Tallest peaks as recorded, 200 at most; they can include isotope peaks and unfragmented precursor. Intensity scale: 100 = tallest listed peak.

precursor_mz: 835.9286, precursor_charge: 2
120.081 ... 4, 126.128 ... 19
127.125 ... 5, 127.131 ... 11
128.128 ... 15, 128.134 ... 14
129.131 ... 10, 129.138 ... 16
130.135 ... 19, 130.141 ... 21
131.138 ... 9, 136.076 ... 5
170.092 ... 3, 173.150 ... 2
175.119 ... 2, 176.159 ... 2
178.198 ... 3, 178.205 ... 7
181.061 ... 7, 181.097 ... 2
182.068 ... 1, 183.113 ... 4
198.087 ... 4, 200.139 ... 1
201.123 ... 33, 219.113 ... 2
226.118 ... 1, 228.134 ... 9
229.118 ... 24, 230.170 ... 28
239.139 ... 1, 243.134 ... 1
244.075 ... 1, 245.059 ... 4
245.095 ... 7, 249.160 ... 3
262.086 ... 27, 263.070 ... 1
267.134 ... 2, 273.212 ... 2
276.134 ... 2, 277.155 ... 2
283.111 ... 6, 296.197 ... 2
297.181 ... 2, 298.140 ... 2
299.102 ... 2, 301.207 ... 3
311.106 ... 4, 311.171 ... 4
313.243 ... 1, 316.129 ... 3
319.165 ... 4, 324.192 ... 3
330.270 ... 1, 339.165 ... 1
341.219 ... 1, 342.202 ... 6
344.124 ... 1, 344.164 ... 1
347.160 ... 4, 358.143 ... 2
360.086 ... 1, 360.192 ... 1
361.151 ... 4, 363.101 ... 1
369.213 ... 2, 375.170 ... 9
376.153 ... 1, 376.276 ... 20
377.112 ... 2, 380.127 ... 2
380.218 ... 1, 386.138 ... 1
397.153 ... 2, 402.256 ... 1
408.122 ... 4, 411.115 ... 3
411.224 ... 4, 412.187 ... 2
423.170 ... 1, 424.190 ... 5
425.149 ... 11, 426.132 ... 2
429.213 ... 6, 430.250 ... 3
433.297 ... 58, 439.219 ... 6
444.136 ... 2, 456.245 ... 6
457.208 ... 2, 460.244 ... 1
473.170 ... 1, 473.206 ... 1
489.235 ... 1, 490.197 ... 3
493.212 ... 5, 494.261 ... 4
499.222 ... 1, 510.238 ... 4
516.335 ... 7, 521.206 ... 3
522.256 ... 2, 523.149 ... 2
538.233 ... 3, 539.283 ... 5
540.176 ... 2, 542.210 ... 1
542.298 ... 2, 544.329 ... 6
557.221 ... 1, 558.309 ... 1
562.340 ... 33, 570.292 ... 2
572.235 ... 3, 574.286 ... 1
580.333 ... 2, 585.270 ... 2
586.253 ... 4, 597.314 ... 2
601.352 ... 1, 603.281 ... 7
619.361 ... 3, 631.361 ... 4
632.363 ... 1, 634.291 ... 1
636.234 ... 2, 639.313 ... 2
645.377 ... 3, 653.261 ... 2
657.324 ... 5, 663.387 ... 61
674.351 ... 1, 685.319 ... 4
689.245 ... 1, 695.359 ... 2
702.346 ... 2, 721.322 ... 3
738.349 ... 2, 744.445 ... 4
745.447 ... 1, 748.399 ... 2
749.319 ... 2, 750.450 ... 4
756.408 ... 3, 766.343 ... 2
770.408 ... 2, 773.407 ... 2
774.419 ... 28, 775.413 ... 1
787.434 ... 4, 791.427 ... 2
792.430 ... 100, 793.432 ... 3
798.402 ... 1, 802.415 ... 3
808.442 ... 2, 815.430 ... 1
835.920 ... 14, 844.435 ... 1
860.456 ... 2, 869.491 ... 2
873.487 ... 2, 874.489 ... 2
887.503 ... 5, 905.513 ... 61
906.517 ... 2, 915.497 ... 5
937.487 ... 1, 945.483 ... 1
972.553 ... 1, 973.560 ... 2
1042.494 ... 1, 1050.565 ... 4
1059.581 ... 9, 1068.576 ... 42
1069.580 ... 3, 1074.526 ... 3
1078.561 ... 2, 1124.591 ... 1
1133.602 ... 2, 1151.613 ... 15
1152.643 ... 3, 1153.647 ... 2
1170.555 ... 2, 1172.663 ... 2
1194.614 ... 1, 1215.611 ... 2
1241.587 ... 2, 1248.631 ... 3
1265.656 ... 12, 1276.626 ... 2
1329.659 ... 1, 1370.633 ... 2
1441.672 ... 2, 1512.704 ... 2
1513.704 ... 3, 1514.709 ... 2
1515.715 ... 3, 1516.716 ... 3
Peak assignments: 376.276 is y1; 433.297 is y2; 562.340 is y3; 663.387 is y4; 792.430 is y5; 905.513 is y6; 1068.576 is y7; 1215.611 is y8; 1329.659 is y9; 229.118 is b2; 342.202 is b3; 456.245 is b4; 603.281 is b5; 766.343 is b6; 544.329 is y3-H2O; 645.377 is y4-H2O; 774.419 is y5-H2O; 887.503 is y6-H2O; 1050.565 is y7-H2O; 1151.613 is y8-CH4SO; 1265.656 is y9-CH4SO; 324.192 is b3-H2O; 439.219 is b4-NH3; 539.283 is b5-CH4SO; 585.270 is b5-H2O; 586.253 is b5-NH3; 702.346 is b6-CH4SO; 749.319 is b6-NH3; 815.430 is b7-CH4SO; 201.123 is a2; 738.349 is a6; 200.139 is internal LN-CO; 228.134 is internal LN; 243.134 is internal IE; 249.160 is internal YI-CO; 262.086 is internal NM[+15.9949]; 277.155 is internal YI; 283.111 is internal M[+15.9949]Y-CO; 311.106 is internal M[+15.9949]Y; 341.219 is internal LLN; 375.170 is internal LNM[+15.9949]; 424.190 is internal M[+15.9949]YI; 425.149 is internal NM[+15.9949]Y; 538.233 is internal LNM[+15.9949]Y; 136.076 is immonium Y; 230.170 is tag ion; 126.128 is tag reporter; 127.125 is tag reporter; 127.131 is tag reporter; 128.128 is tag reporter; 128.134 is tag reporter; 129.131 is tag reporter; 129.138 is tag reporter; 130.135 is tag reporter; 130.141 is tag reporter; 131.138 is tag reporter; 793.432 is y5+i; 906.517 is y6+i; 1069.580 is y7+i
Sequence: DLLNM[+15.9949]YIETEGK[+229.1629]
Estimated confidence: 0.99
Could also be: n/a
Calculated mass: 1669.8436 Da
Error: -0.6 ppm
Intensity explained: 70%
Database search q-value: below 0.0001
Protein's organism: Mus musculus
Observed mass: 1669.843 Da

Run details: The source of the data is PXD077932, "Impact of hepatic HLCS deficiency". Species sampled: Mus musculus. Sample details: run type: fraction series; material: liver; genotype: Hlcs floxed; time: 24 h fasted; tmt mix: eGFP-injected control and iCre-injected Hlcs liver knockout; fraction: 20. Enzyme used for proteolysis: trypsin. Recorded with HCD fragmentation (instrument: Orbitrap Fusion Lumos).